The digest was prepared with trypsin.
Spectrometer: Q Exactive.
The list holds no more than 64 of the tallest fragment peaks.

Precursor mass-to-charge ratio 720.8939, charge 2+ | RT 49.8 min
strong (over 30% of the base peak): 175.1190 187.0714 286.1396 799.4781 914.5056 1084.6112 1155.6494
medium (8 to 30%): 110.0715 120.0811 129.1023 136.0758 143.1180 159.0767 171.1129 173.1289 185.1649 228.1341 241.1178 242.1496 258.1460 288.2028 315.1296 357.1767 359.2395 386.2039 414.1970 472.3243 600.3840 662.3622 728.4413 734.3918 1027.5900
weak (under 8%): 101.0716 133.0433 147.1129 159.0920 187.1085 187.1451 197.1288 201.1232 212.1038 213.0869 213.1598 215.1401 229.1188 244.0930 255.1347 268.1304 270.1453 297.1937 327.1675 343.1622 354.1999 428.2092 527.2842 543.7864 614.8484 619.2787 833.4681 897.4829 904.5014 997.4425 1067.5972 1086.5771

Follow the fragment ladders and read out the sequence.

Converting the precursor at m/z 720.8939 (2+) to neutral mass gives 1439.773 Da.

y series (read from the C-terminus; start 19.018, water plus a proton):
y1 175.1190: +156.1012 = R
y2 288.2028: +113.0838 = L/I
y3 359.2395: +71.0367 = A
y4 472.3243: +113.0848 = L/I
y5 600.3840: +128.0597 = Q
y6 728.4413: +128.0573 = Q
y7 799.4781: +71.0368 = A
y8 914.5056: +115.0275 = D
y9 1027.5900: +113.0844 = L/I
y10 1084.6112: +57.0212 = G
y11 1155.6494: +71.0382 = A
Beyond the last y ion, up to the whole peptide (MH+): 285.13 = a gap consistent with E + R, or V + W

b ladder, read from the N-terminal end, beginning with a proton (1.007):
b 187.0714: +186.0641 = a gap consistent with W, or A + D, or E + G
b 286.1396: +99.0682 = V
b 357.1767: +71.0371 = A
b 414.1970: +57.0203 = G
b 527.2842: +113.0872 = L/I

The steps fix <186.0641>VAGLDAQQLALR, where a mass stands for residues that they leave open. Each L may be isoleucine.

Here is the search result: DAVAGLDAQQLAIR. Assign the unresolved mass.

186.0641: DA, 186.064 by calculation
Its calculated mass is 1439.773 Da, and the precursor gives 1439.773.

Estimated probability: 99%
Peaks accounted for: y1 (175.1190); y2 (288.2028); y3 (359.2395); y4 (472.3243); y5 (600.3840); y6 (728.4413); y7 (799.4781); y8 (914.5056); y9 (1027.5900); y10 (1084.6112); y11 (1155.6494); b2 (187.0714); b3 (286.1396); b4 (357.1767); b5 (414.1970); b6 (527.2842); y8-NH3 (897.4829); b3-H2O (268.1304); a2 (159.0767); a3 (258.1460); a5 (386.2039); int AV-CO (143.1180); int AV (171.1129); int LD-CO (201.1232); int VAG (228.1341); int LD (229.1188); int QL (242.1496); int DAQ (315.1296); immonium Q (101.0716)